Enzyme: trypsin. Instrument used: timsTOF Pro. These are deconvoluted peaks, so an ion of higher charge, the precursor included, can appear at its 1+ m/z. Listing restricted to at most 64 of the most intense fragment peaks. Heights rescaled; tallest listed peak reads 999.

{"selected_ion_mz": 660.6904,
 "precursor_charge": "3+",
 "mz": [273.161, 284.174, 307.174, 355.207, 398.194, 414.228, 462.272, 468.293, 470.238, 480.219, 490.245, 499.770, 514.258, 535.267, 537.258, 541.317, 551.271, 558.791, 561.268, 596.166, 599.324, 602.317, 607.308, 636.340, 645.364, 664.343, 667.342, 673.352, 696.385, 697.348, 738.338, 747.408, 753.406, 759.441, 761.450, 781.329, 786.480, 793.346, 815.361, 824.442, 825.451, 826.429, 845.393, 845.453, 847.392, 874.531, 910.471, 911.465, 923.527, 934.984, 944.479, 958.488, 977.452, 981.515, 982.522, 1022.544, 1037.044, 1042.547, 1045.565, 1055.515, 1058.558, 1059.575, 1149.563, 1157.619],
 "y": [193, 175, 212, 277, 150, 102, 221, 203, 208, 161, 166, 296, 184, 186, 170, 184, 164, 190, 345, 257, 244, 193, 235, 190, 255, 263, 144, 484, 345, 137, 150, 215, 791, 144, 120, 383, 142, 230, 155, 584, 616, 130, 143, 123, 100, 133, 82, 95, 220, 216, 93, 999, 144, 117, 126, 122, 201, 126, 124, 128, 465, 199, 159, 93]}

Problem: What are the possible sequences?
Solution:
* IPN[Deamidated]IYAIGDVVAGPMLAHK (prob. 90%)

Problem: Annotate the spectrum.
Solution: y2 (284.17), y3 (355.21), y4 (468.29), b5 (602.32), a6 (645.36), b6 (673.35), y6 (696.39), y7 (753.41), y8 (824.44), b8-H2O (825.45), b8-NH3 (826.43), b9 (958.49)